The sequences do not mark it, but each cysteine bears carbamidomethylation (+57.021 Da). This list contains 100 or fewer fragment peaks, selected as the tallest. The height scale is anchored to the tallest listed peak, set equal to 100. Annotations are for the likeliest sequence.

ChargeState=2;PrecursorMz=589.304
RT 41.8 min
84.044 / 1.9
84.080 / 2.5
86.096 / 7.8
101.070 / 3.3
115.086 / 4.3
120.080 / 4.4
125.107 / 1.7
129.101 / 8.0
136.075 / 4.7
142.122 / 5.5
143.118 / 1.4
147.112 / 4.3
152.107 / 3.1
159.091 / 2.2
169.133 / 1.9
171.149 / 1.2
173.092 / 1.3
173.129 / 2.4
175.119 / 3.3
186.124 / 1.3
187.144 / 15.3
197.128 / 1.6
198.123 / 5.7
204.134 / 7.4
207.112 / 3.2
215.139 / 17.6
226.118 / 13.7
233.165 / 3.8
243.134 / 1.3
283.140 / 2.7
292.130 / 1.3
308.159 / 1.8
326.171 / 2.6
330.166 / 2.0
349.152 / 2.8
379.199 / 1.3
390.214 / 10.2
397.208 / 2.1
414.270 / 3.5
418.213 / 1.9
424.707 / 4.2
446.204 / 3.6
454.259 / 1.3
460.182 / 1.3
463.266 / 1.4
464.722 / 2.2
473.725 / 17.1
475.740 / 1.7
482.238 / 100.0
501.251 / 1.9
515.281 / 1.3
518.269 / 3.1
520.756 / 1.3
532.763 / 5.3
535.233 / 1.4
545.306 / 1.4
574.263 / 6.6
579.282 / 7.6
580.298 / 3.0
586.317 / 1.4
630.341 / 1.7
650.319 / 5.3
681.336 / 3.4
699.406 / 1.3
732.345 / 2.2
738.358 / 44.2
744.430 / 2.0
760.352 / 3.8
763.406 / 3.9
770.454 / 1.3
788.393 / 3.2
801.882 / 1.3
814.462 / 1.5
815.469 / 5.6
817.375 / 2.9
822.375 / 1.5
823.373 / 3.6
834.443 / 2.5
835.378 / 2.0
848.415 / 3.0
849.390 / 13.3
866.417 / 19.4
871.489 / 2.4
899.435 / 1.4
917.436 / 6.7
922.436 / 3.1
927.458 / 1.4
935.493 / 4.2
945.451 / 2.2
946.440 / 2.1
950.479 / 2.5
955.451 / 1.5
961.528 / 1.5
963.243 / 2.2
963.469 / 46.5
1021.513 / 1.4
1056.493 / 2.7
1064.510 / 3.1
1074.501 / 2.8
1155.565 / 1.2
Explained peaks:
m/z 84.044: imm. Q-NH3
m/z 84.080: imm. K-NH3
m/z 86.096: imm. L/I
m/z 101.070: imm. Q
m/z 129.101: y1-H2O
m/z 136.075: imm. Y
m/z 147.112: y1
m/z 159.091: imm. W
m/z 186.124: y2-H2O
m/z 187.144: a2
m/z 197.128: b2-H2O
m/z 198.123: internal PQ-CO
m/z 204.134: y2
m/z 215.139: b2
m/z 226.118: internal PQ
m/z 283.140: internal PQG
m/z 292.130: internal YQ
m/z 349.152: internal QGY
m/z 390.214: y3
m/z 446.204: internal PQGY
m/z 473.725: y8-NH3++
m/z 482.238: y8++
m/z 501.251: y4-NH3
m/z 518.269: y4
m/z 532.763: y9++
m/z 535.233: internal GYQW
m/z 574.263: internal PQGYQ
m/z 580.298: parent-H2O++
m/z 681.336: y5
m/z 738.358: y6
m/z 788.393: b7
m/z 849.390: y7-NH3
m/z 866.417: y7
m/z 946.440: y8-NH3
m/z 963.469: y8
m/z 1064.510: y9
Call: LTPQGYQWGK (prob. 99%)
PTMs: none
Share of listed intensity explained: 71%
Backbone bonds with an ion: 9 of 9
Species: Toxoplasma gondii
Order not fixed by the main ion series: none

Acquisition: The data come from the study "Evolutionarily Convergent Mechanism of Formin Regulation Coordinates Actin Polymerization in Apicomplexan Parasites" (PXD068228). The material is from Toxoplasma gondii ME49. Recorded for this sample: strain: ME49; extract: in-gel tryptic digest. Enzyme used for proteolysis: trypsin. These spectra were measured on Orbitrap Eclipse.